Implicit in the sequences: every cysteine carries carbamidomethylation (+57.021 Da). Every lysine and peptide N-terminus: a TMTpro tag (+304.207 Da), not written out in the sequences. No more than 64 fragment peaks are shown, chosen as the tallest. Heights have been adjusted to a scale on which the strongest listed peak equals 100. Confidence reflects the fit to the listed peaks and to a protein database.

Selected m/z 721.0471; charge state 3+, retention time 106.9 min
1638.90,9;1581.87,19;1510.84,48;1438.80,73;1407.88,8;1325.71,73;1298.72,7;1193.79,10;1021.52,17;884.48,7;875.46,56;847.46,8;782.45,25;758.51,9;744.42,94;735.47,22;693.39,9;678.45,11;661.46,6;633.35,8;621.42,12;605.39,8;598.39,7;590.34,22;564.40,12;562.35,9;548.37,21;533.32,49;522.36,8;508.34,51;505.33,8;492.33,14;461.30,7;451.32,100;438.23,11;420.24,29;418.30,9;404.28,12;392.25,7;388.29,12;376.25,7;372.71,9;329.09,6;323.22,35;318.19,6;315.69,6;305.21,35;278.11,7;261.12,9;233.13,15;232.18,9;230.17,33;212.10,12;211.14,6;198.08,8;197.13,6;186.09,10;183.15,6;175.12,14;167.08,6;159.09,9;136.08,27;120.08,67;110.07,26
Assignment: DIPNMFMDSAGGLGK (near certain, 99%)
Mods: only the fixed ones
Formula: C82[13C]14H155N19[15N]4O28S2
Monoisotopic mass: 2160.1204 Da
Cleavages seen: 9 of 14
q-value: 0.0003
Protein: Erlin-2 (Erlin2, Q8BFZ9)
Precursor neutral mass: 2160.119 Da
Stretches of unproven order: P3-N4, F6-A10
Peak labels:
* 120.08 = F immonium
* 186.09 = internal AGG
* 305.21 = tag ion
* 392.25 = a(1)
* 420.24 = b(1)
* 451.32 = y(1)
* 505.33 = a(2)
* 508.34 = y(2)
* 533.32 = b(2)
* 621.42 = y(3)
* 678.45 = y(4)
* 735.47 = y(5)
* 744.42 = b(4)
* 847.46 = a(5)
* 875.46 = b(5)

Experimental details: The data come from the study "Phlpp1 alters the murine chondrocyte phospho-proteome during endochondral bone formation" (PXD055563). Sampled organism(s): Mus musculus. Proteins were cut into peptides with trypsin. Instrument used: Orbitrap Fusion Lumos.